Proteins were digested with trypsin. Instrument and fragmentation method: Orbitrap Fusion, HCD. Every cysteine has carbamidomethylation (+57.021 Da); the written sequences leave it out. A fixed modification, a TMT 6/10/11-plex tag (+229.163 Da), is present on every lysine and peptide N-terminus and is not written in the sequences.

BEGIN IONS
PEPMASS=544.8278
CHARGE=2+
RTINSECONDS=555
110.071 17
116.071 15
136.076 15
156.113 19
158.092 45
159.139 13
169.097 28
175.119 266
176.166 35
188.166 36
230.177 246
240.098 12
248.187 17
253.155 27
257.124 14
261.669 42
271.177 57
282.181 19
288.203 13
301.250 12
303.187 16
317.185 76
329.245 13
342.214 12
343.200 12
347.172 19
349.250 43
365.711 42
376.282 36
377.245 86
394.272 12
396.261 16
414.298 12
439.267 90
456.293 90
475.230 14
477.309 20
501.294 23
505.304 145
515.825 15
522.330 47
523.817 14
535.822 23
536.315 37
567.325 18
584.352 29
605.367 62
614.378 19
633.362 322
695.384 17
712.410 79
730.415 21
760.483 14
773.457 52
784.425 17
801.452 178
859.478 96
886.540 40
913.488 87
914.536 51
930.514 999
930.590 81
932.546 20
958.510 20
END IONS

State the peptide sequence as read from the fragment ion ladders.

At charge 2+, a precursor m/z of 544.8278 gives a neutral mass of 1087.641 Da.

y ladder (C-terminus first), start = water + proton (19.018):
y1 175.119: +156.101 = R
y2 288.203: +113.084 = L/I
y4 456.293: +168.090 = a gap, perhaps A + P
y5 584.352: +128.059 = Q
y6 712.410: +128.058 = Q
Subtract the last y ion from the whole peptide (MH+): 376.24 = F with the terminal +229.16

In the b series, reading runs from the N-terminus and begins at a proton (1.007):
b1 377.245: +376.238 = F with the terminal +229.16
b2 505.304: +128.059 = Q
b3 633.362: +128.058 = Q
b4 730.415: +97.053 = P
b5 801.452: +71.037 = A
b6 914.536: +113.084 = L/I
Between the last b ion and the whole peptide (MH+ - H2O): 156.10 = R

This spectrum was matched to FQQPALR, which has a computed mass of 1087.634 Da. Telling L from I takes more than these masses.

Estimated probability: 0.99
What each peak is:
| m/z | ion |
|---|---|
| 158.092 | y1-NH3 |
| 169.097 | internal-PA |
| 175.119 | y1 |
| 257.124 | internal-QQ |
| 271.177 | y2-NH3 |
| 282.181 | internal-PAL |
| 288.203 | y2 |
| 342.214 | y3-NH3 |
| 349.250 | a1 |
| 377.245 | b1 |
| 439.267 | y4-NH3 |
| 456.293 | y4 |
| 477.309 | a2 |
| 505.304 | b2 |
| 535.822 | parent-H2O++ |
| 536.315 | parent-NH3++ |
| 567.325 | y5-NH3 |
| 584.352 | y5 |
| 605.367 | a3 |
| 633.362 | b3 |
| 695.384 | y6-NH3 |
| 712.410 | y6 |
| 730.415 | b4 |
| 773.457 | a5 |
| 784.425 | b5-NH3 |
| 801.452 | b5 |
| 886.540 | a6 |
| 914.536 | b6 |